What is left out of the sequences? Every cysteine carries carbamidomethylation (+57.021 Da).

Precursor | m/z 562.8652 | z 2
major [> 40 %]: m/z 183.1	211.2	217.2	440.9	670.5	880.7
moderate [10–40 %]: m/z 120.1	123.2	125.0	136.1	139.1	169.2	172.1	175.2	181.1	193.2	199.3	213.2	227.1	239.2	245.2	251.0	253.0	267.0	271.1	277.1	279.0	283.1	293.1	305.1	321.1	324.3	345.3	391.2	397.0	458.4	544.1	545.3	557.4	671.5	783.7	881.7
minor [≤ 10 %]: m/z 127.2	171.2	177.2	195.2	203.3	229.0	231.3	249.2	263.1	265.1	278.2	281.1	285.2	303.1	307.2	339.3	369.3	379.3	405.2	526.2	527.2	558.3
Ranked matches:
#1 MIPIIVLIGR [90%]
#2 MLPIIVLIGR [5%]
PTMs: none
Formula: C53H97N13O11S
Share of listed intensity explained: 41%
Bonds covered: 7 of 9
From protein: GTPase Der (der, P57662)
Assignments for the first candidate:
m/z 670.5: y6
m/z 880.7: y8
m/z 440.9: y8 2+
m/z 217.2: a2
m/z 557.4: y5
m/z 458.4: y4
m/z 324.3: b3-H2O
m/z 783.7: y7
m/z 881.7: y8 isotope
m/z 671.5: y6 isotope
m/z 245.2: b2
m/z 345.3: y3
m/z 175.2: y1
m/z 227.1: b2-H2O
m/z 558.3: y5 isotope

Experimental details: Origin (species): Buchnera aphidicola str. APS (Acyrthosiphon pisum). Buchnera cells isolated from pea aphids, lysed (lysozyme, EDTA, Triton, DNase), pH 10, 5000g spins, 30,000g pellet in TET buffer; SDS-PAGE bands excised; C18 nanoLC-MS/MS on Orbitrap Fusion, HCD; SEQUEST/Proteome Discoverer. Experimental condition: strain: APS (symbiont of Acyrthosiphon pisum); material: Buchnera cells isolated from pea aphids; host: Acyrthosiphon pisum line LSR1, 4th instar. Proteins were digested with trypsin. Source instrument: Orbitrap Fusion. Expect fragment mass errors of up to 0.5 m/z.